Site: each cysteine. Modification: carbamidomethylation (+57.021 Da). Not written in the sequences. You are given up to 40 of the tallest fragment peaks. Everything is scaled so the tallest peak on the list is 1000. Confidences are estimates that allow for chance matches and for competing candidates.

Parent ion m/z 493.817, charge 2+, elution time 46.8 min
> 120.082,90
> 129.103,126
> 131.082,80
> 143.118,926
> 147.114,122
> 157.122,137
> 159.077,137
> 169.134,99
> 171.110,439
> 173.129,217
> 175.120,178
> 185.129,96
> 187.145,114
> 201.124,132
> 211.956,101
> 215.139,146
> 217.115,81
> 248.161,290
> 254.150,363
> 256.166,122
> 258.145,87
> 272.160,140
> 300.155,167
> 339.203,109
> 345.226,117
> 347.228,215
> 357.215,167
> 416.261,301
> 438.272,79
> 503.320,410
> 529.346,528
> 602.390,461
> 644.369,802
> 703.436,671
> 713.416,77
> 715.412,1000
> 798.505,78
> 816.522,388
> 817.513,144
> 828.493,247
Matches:
  GILTVGVVTK	secure
Monoisotopic mass: 985.6172 Da; Matched intensity: 44%; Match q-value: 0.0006; From protein: Cell division protein FtsZ (ftsZ, Q57C84); Residues: 128-137; Species: Brucella abortus; Precursor neutral mass: 985.619 Da
What each peak is:
  129.103 y1-18
  143.118 a2
  147.114 y1
  171.110 b2
  248.161 y2
  256.166 int(VGV)
  258.145 int(TVG)
  347.228 y3
  357.215 int(TVGV)
  503.320 y5
  602.390 y6
  703.436 y7
  798.505 y8-18
  816.522 y8

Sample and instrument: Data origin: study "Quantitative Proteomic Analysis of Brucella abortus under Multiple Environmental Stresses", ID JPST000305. Sampled organism(s): Brucella abortus. Sample conditions: strain: 104-M; material: cells. The protease used was trypsin. Recorded on Q Exactive.